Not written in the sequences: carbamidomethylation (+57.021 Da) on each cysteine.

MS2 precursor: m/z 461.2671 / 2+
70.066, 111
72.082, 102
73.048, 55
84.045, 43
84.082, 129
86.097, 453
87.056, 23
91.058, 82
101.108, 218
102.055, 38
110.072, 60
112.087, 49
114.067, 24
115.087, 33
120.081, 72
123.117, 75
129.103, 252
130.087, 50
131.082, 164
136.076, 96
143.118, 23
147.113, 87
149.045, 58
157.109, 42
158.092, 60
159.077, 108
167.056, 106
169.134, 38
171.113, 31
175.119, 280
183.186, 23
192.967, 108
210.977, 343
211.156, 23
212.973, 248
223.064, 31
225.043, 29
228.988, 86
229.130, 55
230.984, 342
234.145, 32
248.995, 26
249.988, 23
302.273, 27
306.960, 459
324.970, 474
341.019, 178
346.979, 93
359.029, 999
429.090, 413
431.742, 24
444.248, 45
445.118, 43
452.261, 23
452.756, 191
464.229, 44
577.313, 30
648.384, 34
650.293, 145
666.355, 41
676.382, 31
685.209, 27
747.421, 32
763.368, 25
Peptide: RVSFSVAR (low, 55%) / something unlisted (low, 45%)
Ions assigned:
| m/z | ion |
|---|---|
| 175.119 | y1 |
| 666.355 | y6 |
| 577.313 | b5 |
| 676.382 | b6 |
| 747.421 | b7 |
| 157.109 | y1-H2O |
| 158.092 | y1-NH3 |
| 229.130 | y2-NH3 |
| 648.384 | a6 |
| 452.261 | precursor-H2O++ |
| 452.756 | precursor-NH3++ |
| 72.082 | Imm-V |
| 112.087 | Imm-R-NH3 |
| 120.081 | Imm-F |

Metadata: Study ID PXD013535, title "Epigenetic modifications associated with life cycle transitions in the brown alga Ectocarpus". Species of origin: Ectocarpus siliculosus. Sample conditions: strain: Ec32; material: histones from isolated nuclei; extract: acid-extracted histones, SDS-PAGE gel band, protease digest. Digestion enzyme: trypsin. The peptide ions were fragmented by HCD; the mass spectrometer was Q Exactive HF-X.